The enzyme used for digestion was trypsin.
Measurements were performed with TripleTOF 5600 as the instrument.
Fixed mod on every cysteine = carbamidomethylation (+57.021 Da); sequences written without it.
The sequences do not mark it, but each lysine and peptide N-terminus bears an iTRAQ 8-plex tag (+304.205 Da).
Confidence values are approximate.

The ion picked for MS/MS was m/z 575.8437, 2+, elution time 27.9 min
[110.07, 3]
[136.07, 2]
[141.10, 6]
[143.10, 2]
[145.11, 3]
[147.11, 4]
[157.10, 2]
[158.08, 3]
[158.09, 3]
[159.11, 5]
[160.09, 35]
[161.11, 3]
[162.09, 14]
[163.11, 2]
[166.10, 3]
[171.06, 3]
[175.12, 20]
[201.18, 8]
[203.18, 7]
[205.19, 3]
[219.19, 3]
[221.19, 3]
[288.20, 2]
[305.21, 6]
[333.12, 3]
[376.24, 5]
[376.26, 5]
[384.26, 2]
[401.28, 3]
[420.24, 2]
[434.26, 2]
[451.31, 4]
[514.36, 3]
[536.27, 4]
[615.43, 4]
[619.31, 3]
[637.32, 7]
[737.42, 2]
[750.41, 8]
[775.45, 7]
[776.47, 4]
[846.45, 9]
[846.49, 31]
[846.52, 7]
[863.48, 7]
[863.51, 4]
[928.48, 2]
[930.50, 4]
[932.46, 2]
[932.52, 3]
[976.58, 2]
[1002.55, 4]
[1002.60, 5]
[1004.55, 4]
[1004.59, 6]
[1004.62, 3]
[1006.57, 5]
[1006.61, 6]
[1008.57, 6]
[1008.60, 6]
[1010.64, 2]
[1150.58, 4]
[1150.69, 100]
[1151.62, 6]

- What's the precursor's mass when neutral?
  Taking the proton mass 1.00728 off the m/z and then multiplying by 2 gives 1149.673 Da.

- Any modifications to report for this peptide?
  No modification to report.

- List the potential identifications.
  - ACTILLR [almost certain]

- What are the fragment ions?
  175.12 y1, 288.20 y2, 401.28 y3, 514.36 y4, 615.43 y5, 775.45 y6, 376.26 b1, 637.32 b3, 750.41 b4, 976.58 b6, 158.09 y1-17, 384.26 y3-17, 619.31 b3-18, 1150.69 precursor, 305.21 intact tag